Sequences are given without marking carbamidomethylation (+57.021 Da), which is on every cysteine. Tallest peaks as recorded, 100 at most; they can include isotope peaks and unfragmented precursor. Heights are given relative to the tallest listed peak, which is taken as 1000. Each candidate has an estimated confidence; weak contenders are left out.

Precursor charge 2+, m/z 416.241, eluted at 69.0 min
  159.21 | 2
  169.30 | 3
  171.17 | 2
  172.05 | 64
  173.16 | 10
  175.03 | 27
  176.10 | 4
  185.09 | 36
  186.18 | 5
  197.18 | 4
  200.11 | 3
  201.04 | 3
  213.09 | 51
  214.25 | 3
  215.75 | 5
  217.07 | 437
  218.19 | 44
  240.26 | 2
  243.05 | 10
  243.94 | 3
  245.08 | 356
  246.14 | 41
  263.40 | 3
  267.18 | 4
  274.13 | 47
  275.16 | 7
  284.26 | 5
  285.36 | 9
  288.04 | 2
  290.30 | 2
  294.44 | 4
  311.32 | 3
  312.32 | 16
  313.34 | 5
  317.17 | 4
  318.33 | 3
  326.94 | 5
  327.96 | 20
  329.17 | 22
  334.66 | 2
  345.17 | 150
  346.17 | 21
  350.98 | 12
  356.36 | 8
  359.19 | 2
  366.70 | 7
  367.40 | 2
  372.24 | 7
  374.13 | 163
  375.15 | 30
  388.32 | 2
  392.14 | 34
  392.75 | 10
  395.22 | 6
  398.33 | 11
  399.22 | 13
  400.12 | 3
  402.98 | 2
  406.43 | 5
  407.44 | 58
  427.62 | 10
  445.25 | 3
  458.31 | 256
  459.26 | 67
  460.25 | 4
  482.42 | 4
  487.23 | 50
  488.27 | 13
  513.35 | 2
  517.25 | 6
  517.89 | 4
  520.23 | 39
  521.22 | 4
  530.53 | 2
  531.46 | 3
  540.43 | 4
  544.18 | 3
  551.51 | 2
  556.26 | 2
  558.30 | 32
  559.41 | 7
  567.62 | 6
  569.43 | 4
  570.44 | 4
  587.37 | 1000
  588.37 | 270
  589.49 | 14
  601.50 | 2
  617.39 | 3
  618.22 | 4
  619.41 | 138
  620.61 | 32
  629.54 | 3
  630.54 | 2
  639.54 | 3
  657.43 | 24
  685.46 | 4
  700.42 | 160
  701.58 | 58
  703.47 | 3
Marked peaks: y1 at 175.03 | a2 at 217.07 | b2 at 245.08 | y2 at 274.13 | y3 at 345.17 | b3 at 374.13 | b3 isotope at 375.15 | y4 at 458.31 | b4 at 487.23 | b4 isotope at 488.27 | b5 at 558.30 | b5 isotope at 559.41 | y5 at 587.37 | y5 isotope at 588.37 | b6 at 657.43 | y6 at 700.42 | y6 isotope at 701.58
Plausible peptides:
1. MLELAVR: firm, 99%
Calculated mass: 830.4684 Da
Share of listed intensity explained: 76%
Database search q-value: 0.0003
From protein: Large ribosomal subunit protein uL13 (rplM, A0A7V9ZAG4)
Measured neutral mass: 830.467 Da

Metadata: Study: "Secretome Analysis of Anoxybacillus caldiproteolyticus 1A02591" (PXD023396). Sample origin: Thermaerobacillus caldiproteolyticus. Conditions of this sample: strain: 1A02591; material: culture supernatant (secretome); medium: casein medium (0.3% casein, 0.2% yeast extract, artificial seawater, pH 7.5); time: 12 h growth at 55°C; extract: TCA/acetone precipitated proteins, trypsin digest; genome: JAEILW000000000. Digestion enzyme: trypsin. Instrument = LTQ Orbitrap Elite; fragmentation = CID. Expect fragment mass errors of up to 0.5 m/z.